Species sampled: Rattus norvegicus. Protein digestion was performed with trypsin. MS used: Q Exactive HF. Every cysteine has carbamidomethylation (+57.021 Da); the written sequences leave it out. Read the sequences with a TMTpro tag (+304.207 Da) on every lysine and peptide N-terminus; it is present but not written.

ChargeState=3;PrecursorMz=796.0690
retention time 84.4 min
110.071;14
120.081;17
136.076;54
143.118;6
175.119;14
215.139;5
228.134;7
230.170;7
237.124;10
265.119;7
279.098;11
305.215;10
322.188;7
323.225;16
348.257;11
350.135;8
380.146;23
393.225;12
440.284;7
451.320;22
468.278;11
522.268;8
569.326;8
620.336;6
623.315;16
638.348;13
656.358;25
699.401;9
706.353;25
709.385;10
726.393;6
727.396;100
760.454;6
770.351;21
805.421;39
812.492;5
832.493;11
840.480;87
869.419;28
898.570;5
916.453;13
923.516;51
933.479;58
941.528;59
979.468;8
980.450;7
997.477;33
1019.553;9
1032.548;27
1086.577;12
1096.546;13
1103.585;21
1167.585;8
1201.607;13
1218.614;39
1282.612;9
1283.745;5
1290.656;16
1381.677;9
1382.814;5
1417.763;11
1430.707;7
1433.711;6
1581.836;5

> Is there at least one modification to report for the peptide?
Yes, modified as follows: oxidation on M13.

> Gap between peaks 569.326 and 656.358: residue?
The spacing of 87.032 matches serine (S), whose residue mass is 87.032.

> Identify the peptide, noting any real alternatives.
YTSALTYDAVQVM[Oxidation]TEAFR (confidence 99%)

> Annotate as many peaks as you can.
727.396 = b4, 840.480 = b5, 941.528 = b6, 933.479 = y8-CH4SO, 136.076 = Y immonium, 923.516 = b6-H2O, 805.421 = y7-CH4SO, 1218.614 = y11-CH4SO, 997.477 = y8, 869.419 = y7, 1032.548 = y9-CH4SO, 706.353 = y6-CH4SO, 656.358 = b3, 380.146 = internal TYD, 770.351 = y6, 1103.585 = y10-CH4SO, 120.081 = F immonium, 623.315 = y5, 1290.656 = b9, 175.119 = y1, 638.348 = b3-H2O, 1201.607 = b8-H2O, 1096.546 = y9, 1086.577 = b7-H2O, 393.225 = y3, 279.098 = internal YD, 468.278 = b1, 237.124 = internal TY-CO, 305.215 = cleaved tag, 709.385 = b4-H2O, 1381.677 = y12-CH4SO, 1282.612 = y11, 699.401 = a4, 569.326 = b2, 522.268 = y4, 979.468 = y8-H2O, 1167.585 = y10, 350.135 = internal YDA, 322.188 = y2, 265.119 = internal TY, 228.134 = internal VQ, 980.450 = y8-NH3, 440.284 = a1, 215.139 = internal LT

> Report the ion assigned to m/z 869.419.
That peak, m/z 869.419, is y7: the last 7 residues (VMTEAFR), charge 1+.

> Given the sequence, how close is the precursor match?
Theoretical m/z = 796.0688, thus error = +0.2 ppm.

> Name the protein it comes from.
Glutamate receptor 2 (Gria2, P19491), residues 295 to 312.